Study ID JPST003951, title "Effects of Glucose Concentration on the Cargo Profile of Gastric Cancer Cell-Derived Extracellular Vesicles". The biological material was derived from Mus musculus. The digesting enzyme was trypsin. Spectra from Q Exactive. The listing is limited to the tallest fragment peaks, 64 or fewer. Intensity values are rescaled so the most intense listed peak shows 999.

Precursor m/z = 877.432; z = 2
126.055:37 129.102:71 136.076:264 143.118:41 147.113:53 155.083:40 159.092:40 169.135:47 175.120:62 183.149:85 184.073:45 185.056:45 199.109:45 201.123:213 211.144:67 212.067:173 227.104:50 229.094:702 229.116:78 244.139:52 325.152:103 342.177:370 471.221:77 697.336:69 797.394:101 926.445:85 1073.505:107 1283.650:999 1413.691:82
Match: NNLEPLFEAYLGSMR (99%)
Modifications: none
Formula: C78H120N20O24S
Explained intensity: 78%
Cleavages seen: 7 of 14
Assignments: 1283.650 y11, 229.094 b2, 342.177 b3, 136.076 immonium Y, 212.067 b2-NH3, 1073.505 y9, 325.152 b3-NH3, 797.394 y7, 926.445 y8, 183.149 int PL-CO, 471.221 b4, 211.144 int PL, 175.120 y1, 227.104 int EP, 199.109 int EP-CO